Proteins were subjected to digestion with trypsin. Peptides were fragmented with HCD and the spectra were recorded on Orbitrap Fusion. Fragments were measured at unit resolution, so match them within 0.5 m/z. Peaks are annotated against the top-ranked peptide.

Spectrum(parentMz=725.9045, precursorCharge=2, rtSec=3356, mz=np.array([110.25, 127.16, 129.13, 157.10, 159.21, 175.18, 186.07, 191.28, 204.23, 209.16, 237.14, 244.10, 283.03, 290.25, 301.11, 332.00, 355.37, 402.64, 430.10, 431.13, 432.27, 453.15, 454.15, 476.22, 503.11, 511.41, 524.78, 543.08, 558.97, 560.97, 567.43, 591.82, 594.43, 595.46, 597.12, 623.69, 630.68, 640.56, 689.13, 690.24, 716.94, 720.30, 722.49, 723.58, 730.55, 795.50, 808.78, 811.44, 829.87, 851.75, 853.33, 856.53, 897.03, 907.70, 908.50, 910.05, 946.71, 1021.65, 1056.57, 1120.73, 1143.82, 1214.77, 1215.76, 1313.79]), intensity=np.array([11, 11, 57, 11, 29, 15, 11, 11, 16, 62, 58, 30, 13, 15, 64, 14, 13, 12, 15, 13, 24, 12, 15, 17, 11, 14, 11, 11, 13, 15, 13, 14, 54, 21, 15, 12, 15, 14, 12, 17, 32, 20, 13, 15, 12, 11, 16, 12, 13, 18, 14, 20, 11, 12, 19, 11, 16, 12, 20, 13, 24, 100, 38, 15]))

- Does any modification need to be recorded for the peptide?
  No modifications to list.

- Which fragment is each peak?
  157.10 = y1-H2O, 175.18 = y1, 209.16 = a2, 237.14 = b2, 290.25 = b3-H2O, 567.43 = a6, 640.56 = y6, 716.94 = p-H2O^2+, 811.44 = b8, 856.53 = y8, 1056.57 = y10, 1143.82 = y11, 1214.77 = y12, 1215.76 = y12 13C, 1313.79 = y13

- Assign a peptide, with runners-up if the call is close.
  HVASSLSEILAAPR (prob. 99%)

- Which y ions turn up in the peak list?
  y1, y6, y8, y10, y11, y12 and y13.

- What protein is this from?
  Uncharacterized protein (KEC54_04420, A0A1P8QKE1), residues 107 to 120.